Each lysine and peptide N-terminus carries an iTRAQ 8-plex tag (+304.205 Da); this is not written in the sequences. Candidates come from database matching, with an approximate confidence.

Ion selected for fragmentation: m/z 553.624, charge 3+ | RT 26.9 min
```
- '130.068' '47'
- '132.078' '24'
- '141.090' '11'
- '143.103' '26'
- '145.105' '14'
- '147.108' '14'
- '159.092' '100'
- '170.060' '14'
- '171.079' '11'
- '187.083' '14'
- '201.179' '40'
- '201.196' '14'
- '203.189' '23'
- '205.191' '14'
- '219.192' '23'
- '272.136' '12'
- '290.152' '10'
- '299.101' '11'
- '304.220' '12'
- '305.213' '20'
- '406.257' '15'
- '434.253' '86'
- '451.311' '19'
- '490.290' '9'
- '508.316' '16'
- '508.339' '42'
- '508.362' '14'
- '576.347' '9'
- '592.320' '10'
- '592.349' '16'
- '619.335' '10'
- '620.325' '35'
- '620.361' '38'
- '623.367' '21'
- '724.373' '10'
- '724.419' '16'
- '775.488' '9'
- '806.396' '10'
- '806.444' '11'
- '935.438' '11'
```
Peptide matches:
1. EWWETDGK (99%)
PTMs: only the fixed ones
Molecular formula: C62[13C]14H111N17[15N]2O22
Theoretical neutral mass: 1657.8561 Da
Matched intensity: 45%
Backbone bonds with an ion: 7 of 7
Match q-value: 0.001
Source protein: Digeranylgeranylglycerophospholipid reductase (TEU_06540, A0A097QU82)
Position in protein: 321-328
Organism: Thermococcus eurythermalis
Order taken from the database: none
Fragment matches:
- imm(W), 159.092
- intact tag, 305.213
- a1, 406.257
- b1, 434.253
- y1, 451.311
- y2, 508.339
- a2, 592.349
- b2, 620.325
- y3, 623.367
- y4, 724.419
- b3, 806.396
- b4, 935.438

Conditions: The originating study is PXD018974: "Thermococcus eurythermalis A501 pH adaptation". The sample is from Thermococcus eurythermalis. Experimental condition: strain: A501; material: cells; medium: Thermococcales rich medium; time: mid-exponential phase; mixed conditions: pH 4, pH 7 (control), pH 9; genome: CP008887-CP008888. Proteins were subjected to digestion with trypsin. Mass spectrometer used: TripleTOF 5600.